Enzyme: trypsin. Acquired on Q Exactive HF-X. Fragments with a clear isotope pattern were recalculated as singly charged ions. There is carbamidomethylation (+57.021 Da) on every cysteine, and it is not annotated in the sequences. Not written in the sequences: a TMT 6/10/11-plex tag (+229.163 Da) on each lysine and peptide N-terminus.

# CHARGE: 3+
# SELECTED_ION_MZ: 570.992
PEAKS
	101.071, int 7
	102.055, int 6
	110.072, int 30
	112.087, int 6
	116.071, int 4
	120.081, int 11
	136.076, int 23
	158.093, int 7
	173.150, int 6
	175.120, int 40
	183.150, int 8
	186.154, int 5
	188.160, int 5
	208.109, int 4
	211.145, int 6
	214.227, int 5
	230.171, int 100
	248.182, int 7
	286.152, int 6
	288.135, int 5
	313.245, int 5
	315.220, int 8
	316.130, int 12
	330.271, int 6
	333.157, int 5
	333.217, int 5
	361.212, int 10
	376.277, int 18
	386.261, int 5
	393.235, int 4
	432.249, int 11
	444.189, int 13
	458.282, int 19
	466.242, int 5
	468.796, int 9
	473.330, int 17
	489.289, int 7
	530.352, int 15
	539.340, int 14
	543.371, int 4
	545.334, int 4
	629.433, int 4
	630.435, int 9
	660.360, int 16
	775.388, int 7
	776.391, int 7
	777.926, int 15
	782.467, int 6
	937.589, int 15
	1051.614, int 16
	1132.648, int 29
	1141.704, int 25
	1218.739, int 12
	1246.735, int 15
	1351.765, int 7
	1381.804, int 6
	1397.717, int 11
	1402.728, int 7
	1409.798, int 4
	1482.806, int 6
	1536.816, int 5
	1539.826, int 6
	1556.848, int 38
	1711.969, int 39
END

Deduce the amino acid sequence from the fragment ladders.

Precursor m/z 570.992 at 3+ works out to 1709.954 Da neutral mass.

With water plus a proton (19.018) as the starting point, the y ladder from the C-terminus reads:
y1 175.120: +156.102 = R
y3 466.242: +291.122 = a gap, perhaps Q + Y
y(n) 1051.614: +585.372 = residues left unassigned
From the end of the y ladder to the whole peptide (MH+): 659.35 = residues left unassigned

From a start of one proton (1.007), the b ions read from the N-terminal end:
b1 361.212: +360.205 = M with the terminal +229.16
b2 432.249: +71.037 = A
b3 545.334: +113.085 = L/I
b4 660.360: +115.026 = D
b5 775.388: +115.028 = D
b6 1132.648: +357.260 = K(+229.16)

Joining the ladders at b 1132.648 and y 466.242: 113.08 = L/I

Combined: MALDDKL{291.122}R. These steps give only the mass of each gap. Mass does not tell L from I, so L stands for either.

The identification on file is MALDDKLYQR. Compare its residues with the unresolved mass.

The gap of 291.122 is YQ, calculated 291.122.
Its calculated mass is 1709.954 Da, and the precursor gives 1709.954.

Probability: 99%
Annotated peaks: {"Q immonium": 101.071, "R-NH3 immonium": 112.087, "Y immonium": 136.076, "y1-NH3": 158.093, "y1": 175.120, "tag ion": 230.171, "y2-NH3": 286.152, "a1": 333.217, "b1": 361.212, "b2": 432.249, "y3": 466.242, "y5²⁺": 468.796, "b3": 545.334, "b4": 660.360, "b5": 775.388, "y6": 1051.614, "b6": 1132.648}